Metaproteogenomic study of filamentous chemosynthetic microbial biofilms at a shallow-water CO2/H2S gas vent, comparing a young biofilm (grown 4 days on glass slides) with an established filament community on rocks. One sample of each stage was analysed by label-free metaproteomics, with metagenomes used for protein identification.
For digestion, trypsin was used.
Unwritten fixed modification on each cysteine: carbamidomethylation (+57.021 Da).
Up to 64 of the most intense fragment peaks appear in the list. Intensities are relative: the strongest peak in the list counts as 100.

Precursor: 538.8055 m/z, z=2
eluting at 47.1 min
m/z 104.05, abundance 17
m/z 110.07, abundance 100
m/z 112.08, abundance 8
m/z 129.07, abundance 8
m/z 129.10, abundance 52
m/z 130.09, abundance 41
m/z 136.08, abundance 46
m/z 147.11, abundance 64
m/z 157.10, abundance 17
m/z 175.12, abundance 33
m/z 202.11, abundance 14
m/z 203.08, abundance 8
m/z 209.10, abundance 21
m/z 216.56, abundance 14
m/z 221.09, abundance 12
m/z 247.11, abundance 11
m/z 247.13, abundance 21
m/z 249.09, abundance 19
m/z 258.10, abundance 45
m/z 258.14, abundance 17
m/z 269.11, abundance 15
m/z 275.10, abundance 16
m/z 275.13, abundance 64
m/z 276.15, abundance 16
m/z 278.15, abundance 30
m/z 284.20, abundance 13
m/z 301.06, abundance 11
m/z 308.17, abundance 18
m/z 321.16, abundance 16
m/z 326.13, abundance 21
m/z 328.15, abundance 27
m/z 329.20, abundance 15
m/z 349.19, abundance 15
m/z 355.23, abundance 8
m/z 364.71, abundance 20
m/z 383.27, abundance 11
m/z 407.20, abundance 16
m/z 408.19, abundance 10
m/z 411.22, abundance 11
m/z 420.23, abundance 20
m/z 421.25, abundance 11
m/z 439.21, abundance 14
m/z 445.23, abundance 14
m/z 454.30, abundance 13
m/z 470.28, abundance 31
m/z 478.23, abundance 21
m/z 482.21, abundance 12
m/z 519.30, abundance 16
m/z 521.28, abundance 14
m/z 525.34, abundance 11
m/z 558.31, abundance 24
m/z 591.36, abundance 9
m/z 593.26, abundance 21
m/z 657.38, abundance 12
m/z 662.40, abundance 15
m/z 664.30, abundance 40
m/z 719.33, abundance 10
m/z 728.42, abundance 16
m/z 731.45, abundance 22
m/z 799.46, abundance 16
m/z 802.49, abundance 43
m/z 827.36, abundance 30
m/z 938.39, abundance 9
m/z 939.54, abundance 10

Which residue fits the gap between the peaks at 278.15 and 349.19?
Gap of 71.04 observed, consistent with residue mass 71.04 for alanine (A).

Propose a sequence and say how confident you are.
HHAVIVAAMK, probability 0.99

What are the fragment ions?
[(110.07, "Imm-H"), (147.11, "y1"), (275.13, "b2"), (129.10, "y1-H2O"), (802.49, "y8"), (130.09, "y1-NH3"), (470.28, "y9²⁺"), (278.15, "y2"), (328.15, "b3-H2O"), (558.31, "b5"), (731.45, "y7"), (209.10, "internal HA"), (247.13, "a2"), (364.71, "b7²⁺"), (420.23, "y4"), (308.17, "internal HAV"), (104.05, "Imm-M"), (799.46, "b8"), (519.30, "y5"), (728.42, "b7"), (329.20, "b6²⁺"), (349.19, "y3"), (445.23, "b4"), (284.20, "internal AVI"), (657.38, "b6"), (421.25, "internal HAVI"), (383.27, "internal AVIV"), (939.54, "y9"), (355.23, "internal IVAA"), (203.08, "internal AM")]

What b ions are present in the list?
b2, b4, b5, b6, b7 and b8.

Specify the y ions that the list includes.
y1, y2, y3, y4, y5, y7, y8 and y9.

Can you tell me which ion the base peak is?
The identity of the m/z 110.07 peak is Imm-H: the immonium ion of histidine.